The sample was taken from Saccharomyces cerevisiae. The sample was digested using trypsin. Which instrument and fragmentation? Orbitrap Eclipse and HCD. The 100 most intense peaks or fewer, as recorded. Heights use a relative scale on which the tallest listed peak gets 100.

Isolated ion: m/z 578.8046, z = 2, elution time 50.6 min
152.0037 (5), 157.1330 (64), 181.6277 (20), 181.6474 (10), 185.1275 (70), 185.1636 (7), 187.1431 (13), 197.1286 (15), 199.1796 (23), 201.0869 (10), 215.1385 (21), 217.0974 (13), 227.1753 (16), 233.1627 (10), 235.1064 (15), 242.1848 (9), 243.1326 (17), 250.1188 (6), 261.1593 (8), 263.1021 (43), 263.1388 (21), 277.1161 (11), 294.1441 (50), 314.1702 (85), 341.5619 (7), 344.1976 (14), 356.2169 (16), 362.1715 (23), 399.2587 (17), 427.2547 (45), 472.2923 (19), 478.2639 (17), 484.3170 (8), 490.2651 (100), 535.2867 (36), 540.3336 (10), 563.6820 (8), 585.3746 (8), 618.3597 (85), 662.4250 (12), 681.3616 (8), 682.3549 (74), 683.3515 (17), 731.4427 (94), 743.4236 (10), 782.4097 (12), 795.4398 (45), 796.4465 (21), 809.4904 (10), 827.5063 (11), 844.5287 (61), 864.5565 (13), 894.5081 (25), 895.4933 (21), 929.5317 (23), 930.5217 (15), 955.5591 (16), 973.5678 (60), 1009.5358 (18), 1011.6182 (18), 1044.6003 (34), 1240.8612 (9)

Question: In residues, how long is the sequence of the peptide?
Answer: Residue count: 10.

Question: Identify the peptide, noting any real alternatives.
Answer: FDVIFGPAYK (0.99)

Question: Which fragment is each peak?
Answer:
235.1064  a2
263.1021  b2
362.1715  b3
478.2639  y4
535.2867  y5
682.3549  y6
795.4398  y7
796.4465  y7 iso1
894.5081  y8
1009.5358  y9

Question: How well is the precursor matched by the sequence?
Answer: Referenced to the computed m/z of 578.8055, the error is -1.6 ppm.

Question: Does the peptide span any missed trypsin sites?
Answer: Zero.

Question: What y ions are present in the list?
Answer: y4, y5, y6, y7, y8 and y9.